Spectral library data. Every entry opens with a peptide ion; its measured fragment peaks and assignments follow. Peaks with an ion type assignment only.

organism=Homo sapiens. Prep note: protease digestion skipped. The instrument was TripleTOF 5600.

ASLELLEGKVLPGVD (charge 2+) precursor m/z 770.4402
155.079 <34> "int PG"
243.131 <31> "int LE"
254.150 <87> "b3-H2O"
356.216 <24> "int LEL"
369.180 <42> "y4-H2O"
387.192 <100> "y4"
784.446 <38> "y8"
913.513 <25> "y9"
941.515 <25> "b9"
1022.604 <21> "b10-H2O"
1026.587 <42> "y10"
1040.604 <63> "b10"
1153.686 <87> "b11"
1307.771 <23> "b13"
Posterior probability: 0.99